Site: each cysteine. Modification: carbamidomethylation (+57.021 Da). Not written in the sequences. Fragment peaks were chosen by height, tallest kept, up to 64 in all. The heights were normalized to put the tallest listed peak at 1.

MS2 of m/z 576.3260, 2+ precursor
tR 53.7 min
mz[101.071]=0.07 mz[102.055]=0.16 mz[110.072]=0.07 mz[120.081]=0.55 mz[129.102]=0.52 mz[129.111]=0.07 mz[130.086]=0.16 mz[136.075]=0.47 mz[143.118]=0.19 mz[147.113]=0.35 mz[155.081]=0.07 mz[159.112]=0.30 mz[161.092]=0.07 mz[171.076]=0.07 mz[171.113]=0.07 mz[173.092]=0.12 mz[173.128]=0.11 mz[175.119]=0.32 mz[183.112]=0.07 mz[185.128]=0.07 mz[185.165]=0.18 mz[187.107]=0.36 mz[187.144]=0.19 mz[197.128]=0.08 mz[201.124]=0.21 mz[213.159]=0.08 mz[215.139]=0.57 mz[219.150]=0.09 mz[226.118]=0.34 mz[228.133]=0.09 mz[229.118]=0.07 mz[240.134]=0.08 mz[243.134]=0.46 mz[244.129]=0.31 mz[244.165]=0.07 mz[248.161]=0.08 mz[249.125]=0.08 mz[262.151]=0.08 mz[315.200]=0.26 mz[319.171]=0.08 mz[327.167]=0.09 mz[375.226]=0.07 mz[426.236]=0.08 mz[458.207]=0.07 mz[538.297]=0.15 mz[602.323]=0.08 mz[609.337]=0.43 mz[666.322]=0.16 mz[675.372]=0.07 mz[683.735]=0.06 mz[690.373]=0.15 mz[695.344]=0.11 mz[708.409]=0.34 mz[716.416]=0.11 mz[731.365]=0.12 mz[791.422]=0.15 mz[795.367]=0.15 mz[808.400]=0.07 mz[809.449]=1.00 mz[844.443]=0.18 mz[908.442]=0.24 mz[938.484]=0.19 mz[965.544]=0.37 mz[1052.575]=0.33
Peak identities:
mz,ion
136.075,Imm-Y
159.112,a2
175.119,y1
187.107,b2
226.118,b3-H2O
244.129,b3
426.236,b5-H2O
538.297,y4
609.337,y5
708.409,y6
809.449,y7
965.544,y9
1052.575,y10
Likeliest peptide: VSGVTVAYTVR [secure]
Modified residues: none | Monoisotopic mass: 1150.6346 Da | Error: +2.5 ppm | Bonds covered: 8 of 10 | Order taken from the database: Y8-V10

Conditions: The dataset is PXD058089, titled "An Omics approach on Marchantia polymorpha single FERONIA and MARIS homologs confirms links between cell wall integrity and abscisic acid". Sample origin: Marchantia polymorpha. Conditions of this sample: run type: fraction series; material: thallus with rhizoids; pooled conditions: Tak-1, Tak-2, Mpfer-1, Mpmri-1; extract: strong cation exchange fractionation; fraction: SCX fraction 5. The proteins had been digested by trypsin. Which instrument and fragmentation? Q Exactive Plus and HCD.